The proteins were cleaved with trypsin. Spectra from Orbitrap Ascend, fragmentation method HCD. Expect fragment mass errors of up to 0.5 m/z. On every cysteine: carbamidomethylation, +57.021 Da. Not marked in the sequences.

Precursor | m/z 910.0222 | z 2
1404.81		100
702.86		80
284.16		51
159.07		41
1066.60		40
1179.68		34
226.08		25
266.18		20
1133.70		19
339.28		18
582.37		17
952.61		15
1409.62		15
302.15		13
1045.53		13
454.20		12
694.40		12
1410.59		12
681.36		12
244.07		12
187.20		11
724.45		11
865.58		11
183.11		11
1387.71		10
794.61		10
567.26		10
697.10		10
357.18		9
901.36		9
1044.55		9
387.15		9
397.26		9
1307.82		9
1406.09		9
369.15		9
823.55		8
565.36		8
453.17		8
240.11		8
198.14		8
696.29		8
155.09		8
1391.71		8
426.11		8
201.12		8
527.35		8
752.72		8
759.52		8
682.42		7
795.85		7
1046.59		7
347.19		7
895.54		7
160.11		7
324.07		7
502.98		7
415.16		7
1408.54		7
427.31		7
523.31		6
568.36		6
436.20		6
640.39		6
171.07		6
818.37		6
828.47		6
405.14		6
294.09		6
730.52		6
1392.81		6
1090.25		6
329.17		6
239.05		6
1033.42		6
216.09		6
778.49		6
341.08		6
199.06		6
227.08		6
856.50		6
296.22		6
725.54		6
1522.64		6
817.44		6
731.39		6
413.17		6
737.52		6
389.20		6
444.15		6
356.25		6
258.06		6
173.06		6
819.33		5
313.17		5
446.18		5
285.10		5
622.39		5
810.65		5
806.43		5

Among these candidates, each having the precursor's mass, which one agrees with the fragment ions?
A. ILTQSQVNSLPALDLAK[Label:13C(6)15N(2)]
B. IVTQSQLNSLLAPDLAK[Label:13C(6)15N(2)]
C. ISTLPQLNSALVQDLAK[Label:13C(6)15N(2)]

C

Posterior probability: 0.99
Marked peaks: y13 1404.81 | y13++ 702.86 | b3-H2O 284.16 | y10 1066.60 | y11 1179.68 | y2 226.08 | y3 339.28 | y5 582.37 | y9 952.61 | b3 302.15 | y4 454.20 | y6 681.36 | y8 865.58 | b2-H2O 183.11 | y13-NH3 1387.71 | y7 794.61 | precursor-H2O++ 901.36 | b4-H2O 397.26 | y12 1307.82 | y5-NH3 565.36 | y1 155.09 | b2 201.12 | y14++ 759.52 | b4 415.16 | y4-H2O 436.20 | b6 640.39 | a2 173.06 | b6-H2O 622.39